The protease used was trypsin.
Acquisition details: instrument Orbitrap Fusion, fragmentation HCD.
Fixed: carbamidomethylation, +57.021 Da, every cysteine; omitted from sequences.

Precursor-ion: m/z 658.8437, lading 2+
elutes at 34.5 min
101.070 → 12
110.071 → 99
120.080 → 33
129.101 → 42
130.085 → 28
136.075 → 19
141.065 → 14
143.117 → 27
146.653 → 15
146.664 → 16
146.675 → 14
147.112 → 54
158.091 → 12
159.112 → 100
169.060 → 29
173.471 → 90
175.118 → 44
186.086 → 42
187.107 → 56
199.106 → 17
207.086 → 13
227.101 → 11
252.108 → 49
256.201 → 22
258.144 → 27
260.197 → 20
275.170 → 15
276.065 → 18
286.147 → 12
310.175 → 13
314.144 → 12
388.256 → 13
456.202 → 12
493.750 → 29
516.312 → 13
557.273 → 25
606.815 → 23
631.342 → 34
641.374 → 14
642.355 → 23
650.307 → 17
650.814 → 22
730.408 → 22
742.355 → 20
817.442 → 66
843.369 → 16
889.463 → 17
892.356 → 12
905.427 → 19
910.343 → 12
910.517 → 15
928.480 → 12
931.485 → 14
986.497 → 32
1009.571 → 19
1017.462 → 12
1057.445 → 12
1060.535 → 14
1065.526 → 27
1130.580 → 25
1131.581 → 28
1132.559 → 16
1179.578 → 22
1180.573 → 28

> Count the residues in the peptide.
Residue count: 12.

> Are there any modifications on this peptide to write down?
No, none.

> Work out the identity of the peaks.
147.11  y1+
275.17  y2+
388.26  y3+
516.31  y4+
631.34  y5+
730.41  y6+
817.44  y7+
1130.58  y10+
187.11  b2+
258.14  b3+
129.10  y1-H2O+
130.09  y1-NH3+
928.48  y8-NH3+
557.27  y10-NH3++
606.82  y11-NH3++
159.11  a2+
314.14  internal-ANQ
101.07  immonium Q
1131.58  y10+ isotope

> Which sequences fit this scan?
SVANQSVDQLQK
P(correct): 99%

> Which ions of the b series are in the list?
b2 and b3.

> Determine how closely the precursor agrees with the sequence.
The error is -0.3 ppm relative to the theoretical m/z of 658.8439.

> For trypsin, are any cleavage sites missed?
None present.

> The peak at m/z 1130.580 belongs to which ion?
The identity of the m/z 1130.580 peak is y10+: the last 10 residues (ANQSVDQLQK), charge 1+.